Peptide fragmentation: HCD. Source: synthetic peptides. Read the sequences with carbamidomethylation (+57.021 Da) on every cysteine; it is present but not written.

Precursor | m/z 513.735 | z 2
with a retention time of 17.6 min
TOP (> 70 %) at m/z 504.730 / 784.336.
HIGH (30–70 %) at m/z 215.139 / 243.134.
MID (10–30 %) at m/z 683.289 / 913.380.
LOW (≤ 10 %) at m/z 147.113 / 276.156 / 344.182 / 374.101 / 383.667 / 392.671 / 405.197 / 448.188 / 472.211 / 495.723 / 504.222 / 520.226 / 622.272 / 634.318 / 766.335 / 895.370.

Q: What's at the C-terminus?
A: K, lysine.

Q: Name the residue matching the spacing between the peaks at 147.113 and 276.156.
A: The observed gap, 129.043, agrees with the residue mass of glutamate (E), 129.043.

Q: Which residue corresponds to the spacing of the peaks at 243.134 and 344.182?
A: The interval measures 101.048 and matches threonine (T), residue mass 101.048.

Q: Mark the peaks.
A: {"147.113": "y1 +K", "276.156": "y2 +E", "405.197": "y3 +E", "520.226": "y4 +D", "683.289": "y5 +Y", "784.336": "y6 +T", "392.671": "y6^2+", "913.380": "y7 +E", "243.134": "b2 +LE", "344.182": "b3 +T", "622.272": "b5 +YD", "383.667": "y6-H2O^2+", "895.370": "y7-H2O", "448.188": "y7-H2O^2+", "215.139": "a2", "504.730": "parent-H2O^2+"}

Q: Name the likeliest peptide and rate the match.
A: LETYDEEK
Posterior probability: 99%